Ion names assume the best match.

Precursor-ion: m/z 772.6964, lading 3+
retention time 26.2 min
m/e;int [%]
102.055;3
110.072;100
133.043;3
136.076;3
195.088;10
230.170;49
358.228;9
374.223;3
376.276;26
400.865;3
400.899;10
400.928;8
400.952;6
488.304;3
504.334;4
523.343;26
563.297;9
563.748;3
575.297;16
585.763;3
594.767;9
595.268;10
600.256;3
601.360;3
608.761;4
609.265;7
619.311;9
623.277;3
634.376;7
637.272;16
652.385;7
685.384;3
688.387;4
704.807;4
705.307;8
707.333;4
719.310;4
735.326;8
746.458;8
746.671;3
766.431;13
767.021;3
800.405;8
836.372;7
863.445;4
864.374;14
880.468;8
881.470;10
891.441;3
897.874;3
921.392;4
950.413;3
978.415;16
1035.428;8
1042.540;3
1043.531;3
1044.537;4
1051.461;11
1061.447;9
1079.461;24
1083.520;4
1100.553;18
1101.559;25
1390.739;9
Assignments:
- 376.276: y1
- 523.343: y2
- 652.385: y3
- 766.431: y4
- 880.468: y5
- 1043.531: y6
- 1100.553: y7
- 619.311: y8++
- 374.223: b2
- 575.297: b4
- 735.326: b5
- 864.374: b6
- 921.392: b7
- 978.415: b8
- 1079.461: b9
- 608.761: b10++
- 637.272: b11++
- 634.376: y3-H2O
- 863.445: y5-NH3
- 1083.520: y7-NH3
- 1061.447: b9-H2O
- 600.256: b10-NH3++
- 707.333: a5
- 836.372: a6
- 950.413: a8
- 1051.461: a9
- 767.021: parent-NH3+++
- 195.088: int(HG)
- 102.055: Imm-E
- 110.072: Imm-H
- 133.043: Imm-C(cam)
- 136.076: Imm-Y
- 230.170: intact tag
- 1044.537: y6 isotope
Matches:
#1 [TMT6plex]-GSSNC[Carbamidomethyl]EGGTHGYNNEFK[TMT6plex] [near certain]
Precursor mass error: +1.3 ppm | Intensity explained: 70% | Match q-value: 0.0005 | Taxon: Rattus norvegicus | Order taken from the database: G1-S2, S3-N4

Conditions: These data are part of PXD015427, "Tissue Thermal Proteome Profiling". The sample is from Rattus norvegicus. Digest: trypsin. Fragmentation: HCD; instrument: Q Exactive.